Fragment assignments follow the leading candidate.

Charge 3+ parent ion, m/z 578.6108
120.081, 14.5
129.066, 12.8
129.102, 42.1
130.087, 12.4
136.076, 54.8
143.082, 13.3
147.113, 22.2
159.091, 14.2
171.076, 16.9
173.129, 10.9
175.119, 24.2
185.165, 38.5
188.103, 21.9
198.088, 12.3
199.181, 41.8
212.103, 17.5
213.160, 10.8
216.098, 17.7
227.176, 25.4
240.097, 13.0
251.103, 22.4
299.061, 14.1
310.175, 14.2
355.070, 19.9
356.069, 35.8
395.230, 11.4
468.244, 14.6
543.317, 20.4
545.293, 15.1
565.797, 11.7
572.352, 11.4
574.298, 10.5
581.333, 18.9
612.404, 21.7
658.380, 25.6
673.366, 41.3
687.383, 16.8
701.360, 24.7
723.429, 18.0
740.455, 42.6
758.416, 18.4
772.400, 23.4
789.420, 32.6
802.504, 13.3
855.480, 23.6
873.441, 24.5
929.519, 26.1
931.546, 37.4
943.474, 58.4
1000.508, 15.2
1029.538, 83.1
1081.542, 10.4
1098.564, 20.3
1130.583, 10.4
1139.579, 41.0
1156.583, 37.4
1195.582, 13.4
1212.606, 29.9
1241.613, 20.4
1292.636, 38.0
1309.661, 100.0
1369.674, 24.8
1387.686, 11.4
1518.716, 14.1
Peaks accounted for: 147.11 [y1 +K] | 310.18 [y2 +Y] | 468.24 [y4 +SA] | 581.33 [y5 +L] | 1029.54 [y9] | 1130.58 [y10 +T] | 565.80 [y10++] | 1387.69 [y12 +EQ] | 1518.72 [y13 +M] | 216.10 [b2 +NT] | 129.10 [y1-H2O] | 130.09 [y1-NH3] | 1241.61 [y11-NH3] | 1369.67 [y12-H2O] | 198.09 [b2-H2O] | 188.10 [a2] | 136.08 [Y immonium]
Ranked matches: {"NTMEQTPDHVLSAYK": "near certain"}
PTMs: none; Theoretical neutral mass: 1732.8090 Da; Precursor mass error: +0.9 ppm; Intensity explained: 26%; Cleavages seen: 8 of 14; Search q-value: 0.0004; From protein: Phosphoribosylformylglycinamidine synthase (purL, A0A330GIM3); Protein's organism: Enterobacter cloacae; Precursor neutral mass: 1732.811 Da; Order not fixed by the main ion series: N1-T2, E4-Q5, P7-V10, S12-A13

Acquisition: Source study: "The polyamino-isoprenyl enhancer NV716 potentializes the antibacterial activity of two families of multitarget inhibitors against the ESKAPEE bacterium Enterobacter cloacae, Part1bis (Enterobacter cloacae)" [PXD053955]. Sample species: Enterobacter cloacae. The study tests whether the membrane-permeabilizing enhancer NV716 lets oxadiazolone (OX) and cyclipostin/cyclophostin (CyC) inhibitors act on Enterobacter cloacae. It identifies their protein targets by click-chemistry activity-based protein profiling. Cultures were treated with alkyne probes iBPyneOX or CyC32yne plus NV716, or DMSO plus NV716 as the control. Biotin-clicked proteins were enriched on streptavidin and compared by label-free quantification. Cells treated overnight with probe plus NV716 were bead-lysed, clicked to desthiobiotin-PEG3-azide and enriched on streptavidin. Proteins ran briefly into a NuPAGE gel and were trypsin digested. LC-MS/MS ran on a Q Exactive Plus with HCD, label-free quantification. Conditions of this sample: strain: ATCC 23355; material: cell lysate; extract: streptavidin enrichment of click-labelled proteins. The digestion used trypsin. For these measurements the instrument was Q Exactive Plus. Fragment m/z values are singly charged equivalents where a charge could be assigned, and as recorded otherwise.